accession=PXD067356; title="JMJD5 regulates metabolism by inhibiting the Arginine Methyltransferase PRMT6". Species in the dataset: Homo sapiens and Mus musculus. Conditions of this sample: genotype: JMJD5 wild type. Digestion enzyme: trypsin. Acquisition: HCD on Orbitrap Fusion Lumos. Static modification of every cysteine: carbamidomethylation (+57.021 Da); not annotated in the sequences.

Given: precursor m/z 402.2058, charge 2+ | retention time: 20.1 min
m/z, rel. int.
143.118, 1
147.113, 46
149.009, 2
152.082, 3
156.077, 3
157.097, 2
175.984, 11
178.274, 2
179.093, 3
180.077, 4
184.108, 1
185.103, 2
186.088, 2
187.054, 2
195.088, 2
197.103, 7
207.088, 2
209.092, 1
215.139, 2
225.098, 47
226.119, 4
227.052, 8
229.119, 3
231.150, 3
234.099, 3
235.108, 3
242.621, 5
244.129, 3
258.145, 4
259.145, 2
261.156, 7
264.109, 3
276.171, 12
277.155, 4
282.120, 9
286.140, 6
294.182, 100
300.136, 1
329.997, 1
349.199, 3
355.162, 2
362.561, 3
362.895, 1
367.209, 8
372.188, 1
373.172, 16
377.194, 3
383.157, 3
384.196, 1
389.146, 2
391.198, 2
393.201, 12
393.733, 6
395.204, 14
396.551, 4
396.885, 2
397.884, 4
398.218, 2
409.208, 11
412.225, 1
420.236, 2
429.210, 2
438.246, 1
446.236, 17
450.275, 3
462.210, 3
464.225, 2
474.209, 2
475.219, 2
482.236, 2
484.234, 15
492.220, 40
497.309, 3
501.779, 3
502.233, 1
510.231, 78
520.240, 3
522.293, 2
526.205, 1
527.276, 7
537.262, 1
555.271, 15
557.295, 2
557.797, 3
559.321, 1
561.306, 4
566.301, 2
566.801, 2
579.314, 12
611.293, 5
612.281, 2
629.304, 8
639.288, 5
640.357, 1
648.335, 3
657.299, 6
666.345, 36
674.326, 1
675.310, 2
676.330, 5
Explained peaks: 147.113 -> y1 | 197.103 -> a2 | 207.088 -> b2-H2O | 225.098 -> b2 | 229.119 -> internal ID | 258.145 -> internal SGI | 264.109 -> b3-H2O | 276.171 -> y2-H2O | 277.155 -> y2-NH3 | 282.120 -> b3 | 286.140 -> internal GID | 294.182 -> y2 | 367.209 -> a4 | 373.172 -> internal SGID | 377.194 -> b4-H2O | 391.198 -> y3-H2O | 393.201 -> parent-H2O++ | 395.204 -> b4 | 409.208 -> y3 | 482.236 -> a5 | 492.220 -> b5-H2O | 510.231 -> b5 | 522.293 -> y4 | 561.306 -> y5-H2O | 579.314 -> y5 | 629.304 -> a6 | 639.288 -> b6-H2O | 648.335 -> y6-H2O | 657.299 -> b6 | 666.345 -> y6
Candidate sequences:
1. HSGIDFK: confident, 99%
Modifications: none | Intensity explained: 69% | Neutral mass: 802.397 Da | Order not fixed by the main ion series: none